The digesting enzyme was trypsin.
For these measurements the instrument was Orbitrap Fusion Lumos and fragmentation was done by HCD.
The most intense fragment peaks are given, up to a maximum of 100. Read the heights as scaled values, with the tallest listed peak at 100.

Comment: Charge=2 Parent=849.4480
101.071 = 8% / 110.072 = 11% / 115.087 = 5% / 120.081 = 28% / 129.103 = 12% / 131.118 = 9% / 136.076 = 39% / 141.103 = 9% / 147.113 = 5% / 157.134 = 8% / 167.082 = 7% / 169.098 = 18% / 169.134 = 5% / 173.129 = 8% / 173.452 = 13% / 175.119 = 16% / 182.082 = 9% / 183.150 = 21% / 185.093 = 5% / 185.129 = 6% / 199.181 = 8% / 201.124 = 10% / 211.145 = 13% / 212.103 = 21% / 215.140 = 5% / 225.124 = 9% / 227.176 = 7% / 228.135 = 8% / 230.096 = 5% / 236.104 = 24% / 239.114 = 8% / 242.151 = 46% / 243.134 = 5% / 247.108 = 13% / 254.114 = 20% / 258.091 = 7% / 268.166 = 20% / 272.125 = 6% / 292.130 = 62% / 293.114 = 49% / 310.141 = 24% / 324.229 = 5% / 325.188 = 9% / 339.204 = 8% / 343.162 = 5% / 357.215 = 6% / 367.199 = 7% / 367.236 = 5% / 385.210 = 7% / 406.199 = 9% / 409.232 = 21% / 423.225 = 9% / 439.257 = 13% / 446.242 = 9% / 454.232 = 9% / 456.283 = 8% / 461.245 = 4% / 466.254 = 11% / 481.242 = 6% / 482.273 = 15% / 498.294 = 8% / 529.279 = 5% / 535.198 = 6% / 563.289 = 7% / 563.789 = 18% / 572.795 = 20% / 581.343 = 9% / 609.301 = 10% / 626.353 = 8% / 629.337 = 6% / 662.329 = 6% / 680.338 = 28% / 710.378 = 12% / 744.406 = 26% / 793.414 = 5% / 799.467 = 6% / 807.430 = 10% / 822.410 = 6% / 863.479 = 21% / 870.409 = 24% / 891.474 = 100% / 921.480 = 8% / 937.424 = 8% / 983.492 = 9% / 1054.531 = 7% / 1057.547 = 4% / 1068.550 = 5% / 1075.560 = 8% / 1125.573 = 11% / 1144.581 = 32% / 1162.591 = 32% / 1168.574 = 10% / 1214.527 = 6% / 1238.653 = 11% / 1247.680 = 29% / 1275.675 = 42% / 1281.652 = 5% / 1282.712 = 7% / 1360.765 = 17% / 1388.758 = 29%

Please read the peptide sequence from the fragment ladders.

Charge 2+ and m/z 849.4480 put the neutral mass of the precursor at 1696.881 Da.

From the C-terminus, the y series, with water plus one proton (19.018) as its origin:
y1 182.082: +163.064 = Y
y2 310.141: +128.059 = Q
y3 423.225: +113.084 = L/I
y ion 710.378: +287.153 = tentatively M + R, order unknown
y ion 807.430: +97.052 = P
MH+ - last y ion: 890.46 = an unresolved gap

b series (read from the N-terminus; start 1.007, a proton):
b ion 482.273: +481.266 = an unresolved gap
b ion 581.343: +99.070 = V
b ion 744.406: +163.063 = Y
b ion 891.474: +147.068 = F
b ion 1075.560: +184.086 = tentatively P + S, order unknown
b ion 1162.591: +87.031 = S
b ion 1275.675: +113.084 = L/I
b ion 1388.758: +113.083 = L/I
Remainder from the last b ion to MH+ minus water: 291.12 = tentatively Q + Y, order unknown

Between the cleavages of b 1075.560 and y 710.378, by the precursor mass: 87.04 = S

What the steps support is [481.266 Da]VYFPSSLLQY; they leave the rest open. Any L could be I.

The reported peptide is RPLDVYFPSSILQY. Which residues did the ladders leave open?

- RPLD: calculated 481.265, observed 481.266
Whole peptide: calculated 1696.882 Da, measured 1696.881.

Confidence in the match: 0.99
Fragment assignments:
101.071 → imm. Q
120.081 → imm. F
136.076 → imm. Y
182.082 → y1
254.114 → internal PSS-H2O
272.125 → internal PSS
292.130 → y2-H2O
293.114 → y2-NH3
310.141 → y2
385.210 → internal PSSI
406.199 → y3-NH3
423.225 → y3
446.242 → b7 2+
482.273 → b4
498.294 → internal PSSIL
529.279 → b9-H2O 2+
572.795 → b10-H2O 2+
581.343 → b5
626.353 → internal PSSILQ
629.337 → b11-H2O 2+
710.378 → y6
744.406 → b6
807.430 → y7
863.479 → a7
891.474 → b7
1057.547 → b9-H2O
1075.560 → b9
1144.581 → b10-H2O
1162.591 → b10
1247.680 → a11
1275.675 → b11
1360.765 → a12
1388.758 → b12